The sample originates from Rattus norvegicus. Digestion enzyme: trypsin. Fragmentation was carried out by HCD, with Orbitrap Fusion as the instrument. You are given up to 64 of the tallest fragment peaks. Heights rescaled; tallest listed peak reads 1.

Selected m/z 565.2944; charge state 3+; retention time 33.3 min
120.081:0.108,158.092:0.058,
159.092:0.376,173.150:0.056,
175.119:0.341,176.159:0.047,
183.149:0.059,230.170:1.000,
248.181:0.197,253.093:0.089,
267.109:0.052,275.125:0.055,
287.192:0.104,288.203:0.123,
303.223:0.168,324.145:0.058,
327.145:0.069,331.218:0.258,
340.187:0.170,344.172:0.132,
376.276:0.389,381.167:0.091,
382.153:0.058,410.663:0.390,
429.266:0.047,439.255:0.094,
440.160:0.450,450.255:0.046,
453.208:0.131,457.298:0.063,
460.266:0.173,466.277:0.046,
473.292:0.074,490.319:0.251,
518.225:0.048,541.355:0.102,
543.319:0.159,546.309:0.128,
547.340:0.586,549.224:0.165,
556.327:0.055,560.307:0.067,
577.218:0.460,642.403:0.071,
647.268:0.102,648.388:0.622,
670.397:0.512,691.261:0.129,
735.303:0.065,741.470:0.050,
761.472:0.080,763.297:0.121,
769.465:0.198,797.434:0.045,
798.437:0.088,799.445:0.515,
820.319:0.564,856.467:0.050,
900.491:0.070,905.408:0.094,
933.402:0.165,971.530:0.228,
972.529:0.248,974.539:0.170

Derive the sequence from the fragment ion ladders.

The precursor m/z of 565.2944 at charge 3+ translates to a neutral mass of 1692.861 Da.

y series, C-terminal end first, starting from the mass of water plus a proton (19.018):
y1 376.276: +357.258 = K(+229.16)
y2 490.319: +114.043 = N
y3 547.340: +57.021 = G
y4 648.388: +101.048 = T
y5 761.472: +113.084 = L/I
Beyond the last y ion, up to the whole peptide (MH+): 932.40 = an open gap

Series: b; read from: N-terminus; start: a proton (1.007):
b 440.160: +439.153 = an open gap
b 577.218: +137.058 = H
b 763.297: +186.079 = W
b 820.319: +57.022 = G
b 933.402: +113.083 = L/I

That gives <439.153>HWGLLTGNK[TMT6plex]; these steps do not settle the rest. Leu and Ile weigh the same, so both are written L.

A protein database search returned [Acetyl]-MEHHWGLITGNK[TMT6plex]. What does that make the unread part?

439.153: [Acetyl]-MEH, 439.153 by calculation
Total: 1692.861 Da calculated, 1692.861 Da from the precursor.

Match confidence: 0.99
Marked peaks: 376.276: y1; 490.319: y2; 547.340: y3; 648.388: y4; 761.472: y5; 440.160: b3; 577.218: b4; 763.297: b5; 382.153: b5++; 820.319: b6; 410.663: b6++; 933.402: b7; 473.292: y2-NH3; 429.266: y6-NH3++; 549.224: a4; 735.303: a5; 905.408: a7; 381.167: HWG internal; 518.225: HHWG internal; 159.092: imm(W); 230.170: tag ion